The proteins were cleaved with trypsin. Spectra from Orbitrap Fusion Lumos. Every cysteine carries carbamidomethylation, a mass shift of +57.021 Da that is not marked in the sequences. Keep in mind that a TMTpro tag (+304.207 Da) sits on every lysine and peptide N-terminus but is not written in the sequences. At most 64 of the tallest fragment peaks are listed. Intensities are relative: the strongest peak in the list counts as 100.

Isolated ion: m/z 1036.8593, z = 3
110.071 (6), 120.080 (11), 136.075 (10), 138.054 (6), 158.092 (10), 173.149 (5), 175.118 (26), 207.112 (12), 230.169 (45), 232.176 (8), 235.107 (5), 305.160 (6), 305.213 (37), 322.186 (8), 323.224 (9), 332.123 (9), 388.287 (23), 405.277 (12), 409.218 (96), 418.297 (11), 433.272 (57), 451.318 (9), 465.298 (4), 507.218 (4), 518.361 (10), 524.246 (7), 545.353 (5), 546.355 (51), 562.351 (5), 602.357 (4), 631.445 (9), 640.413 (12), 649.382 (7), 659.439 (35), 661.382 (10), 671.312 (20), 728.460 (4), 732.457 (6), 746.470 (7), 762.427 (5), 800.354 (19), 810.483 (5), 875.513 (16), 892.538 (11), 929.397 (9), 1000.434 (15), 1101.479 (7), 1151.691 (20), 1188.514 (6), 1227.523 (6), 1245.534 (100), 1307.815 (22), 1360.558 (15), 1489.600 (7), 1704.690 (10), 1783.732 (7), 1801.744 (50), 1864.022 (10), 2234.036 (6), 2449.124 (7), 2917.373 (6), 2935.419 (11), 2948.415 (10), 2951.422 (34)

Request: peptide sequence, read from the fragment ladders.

The precursor appears at m/z 1036.8593 with charge 3+; its neutral mass is 3107.556 Da.

y series, C-terminal end first, starting from the mass of water plus a proton (19.018):
y1 175.118: +156.100 = R
y2 322.186: +147.068 = F
y3 409.218: +87.032 = S
y4 524.246: +115.028 = D
y5 671.312: +147.066 = F
y6 800.354: +129.042 = E
y7 929.397: +129.043 = E
y8 1000.434: +71.037 = A
y9 1101.479: +101.045 = T
y10 1188.514: +87.035 = S
y11 1245.534: +57.020 = G
y12 1360.558: +115.024 = D
y13 1489.600: +129.042 = E
y15 1704.690: +215.090 = tentatively N + T, or Q + S, order unknown
y16 1801.744: +97.054 = P
y17 2234.036: +432.292 = K(+304.21)
Interval from the last y ion to the full peptide (MH+): 874.53 = unidentified residues

b series from the N-terminal end, starting value H+ (1.007):
b1 433.272: +432.265 = Q with the terminal +304.21
b2 546.355: +113.083 = L/I
b3 659.439: +113.084 = L/I
b4 746.470: +87.031 = S
b5 875.513: +129.043 = E
b6 1307.815: +432.302 = K(+304.21)
b? 1864.022: +556.207 = unidentified residues

Result: QLLSEKP(215.090 Da)EDGSTAEEFDSFR, incomplete where a mass is shown. Any L could be I.

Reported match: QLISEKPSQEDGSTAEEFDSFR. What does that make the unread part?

215.090 = SQ (calculated 215.091)
Whole peptide: calculated 3107.554 Da, measured 3107.556.

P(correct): 0.99
Matched peaks: imm(F) (120.08) | y1-NH3 (158.09) | y1 (175.12) | internal SF-CO (207.11) | internal SF (235.11) | y2-NH3 (305.16) | whole tag (305.21) | y2 (322.19) | a1 (405.28) | y3 (409.22) | b1 (433.27) | y4-NH3 (507.22) | a2 (518.36) | y4 (524.25) | b2 (546.36) | internal EK (562.35) | a3 (631.45) | internal SEK (649.38) | b3 (659.44) | y5 (671.31) | b4-H2O (728.46) | b4 (746.47) | y6 (800.35) | b9 2+ (810.48) | b5 (875.51) | y7 (929.40) | y8 (1000.43) | y9 (1101.48) | y10 (1188.51) | y11-H2O (1227.52) | y11 (1245.53) | b6 (1307.82) | y12 (1360.56) | y13 (1489.60) | y15 (1704.69) | y16-H2O (1783.73) | y16 (1801.74) | b11 (1864.02) | y17 (2234.04)